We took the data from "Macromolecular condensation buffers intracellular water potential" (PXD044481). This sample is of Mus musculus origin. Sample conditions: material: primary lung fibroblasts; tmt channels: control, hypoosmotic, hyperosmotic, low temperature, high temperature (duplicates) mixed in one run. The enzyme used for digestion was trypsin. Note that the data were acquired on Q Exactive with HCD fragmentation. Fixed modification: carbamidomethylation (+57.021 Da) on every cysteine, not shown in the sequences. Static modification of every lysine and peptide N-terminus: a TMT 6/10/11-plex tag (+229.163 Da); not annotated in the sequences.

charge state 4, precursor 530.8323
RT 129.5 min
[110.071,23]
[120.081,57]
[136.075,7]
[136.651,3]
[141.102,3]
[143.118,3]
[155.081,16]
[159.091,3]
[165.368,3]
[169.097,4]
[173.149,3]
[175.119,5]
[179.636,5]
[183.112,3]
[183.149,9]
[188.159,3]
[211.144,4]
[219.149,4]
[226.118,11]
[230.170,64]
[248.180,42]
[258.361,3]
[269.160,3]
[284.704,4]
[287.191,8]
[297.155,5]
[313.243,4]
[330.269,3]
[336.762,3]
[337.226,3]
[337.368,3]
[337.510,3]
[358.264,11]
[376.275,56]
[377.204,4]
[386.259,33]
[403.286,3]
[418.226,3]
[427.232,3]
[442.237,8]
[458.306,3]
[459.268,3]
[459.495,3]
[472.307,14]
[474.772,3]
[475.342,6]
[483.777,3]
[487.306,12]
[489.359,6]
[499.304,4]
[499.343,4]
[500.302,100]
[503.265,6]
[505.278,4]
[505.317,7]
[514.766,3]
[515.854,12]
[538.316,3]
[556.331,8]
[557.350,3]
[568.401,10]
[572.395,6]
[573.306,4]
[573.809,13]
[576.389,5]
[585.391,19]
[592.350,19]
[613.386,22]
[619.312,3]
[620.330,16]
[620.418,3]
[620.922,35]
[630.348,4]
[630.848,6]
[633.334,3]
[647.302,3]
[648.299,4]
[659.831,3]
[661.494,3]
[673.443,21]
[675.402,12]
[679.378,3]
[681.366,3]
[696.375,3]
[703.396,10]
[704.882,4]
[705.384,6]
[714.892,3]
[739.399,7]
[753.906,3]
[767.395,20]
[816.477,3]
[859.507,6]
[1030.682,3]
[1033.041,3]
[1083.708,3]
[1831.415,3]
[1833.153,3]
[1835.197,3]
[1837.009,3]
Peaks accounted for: 376.275 is y1, 475.342 is y2, 576.389 is y3, 673.443 is y4, 337.226 is y4^2, 515.854 is y5^2, 572.395 is y6^2, 620.922 is y7^2, 377.204 is b1, 620.330 is b4, 767.395 is b5, 358.264 is y1-H2O, 499.304 is b3-CH4SO, 556.331 is b4-CH4SO, 703.396 is b5-CH4SO, 816.477 is b6-CH4SO, 739.399 is a5, 568.401 is internal PLK, 120.081 is imm. F, 230.170 is whole tag
Possible identities:
- M(+15.99)VSGFIPLKPTVK | confident
Mods: oxidation on M1 | Chemical formula: C91[13C]12H173N18[15N]3O23S | Theoretical neutral mass: 2119.3048 Da | Cleavages seen: 10 of 12 | Precursor neutral mass: 2119.300 Da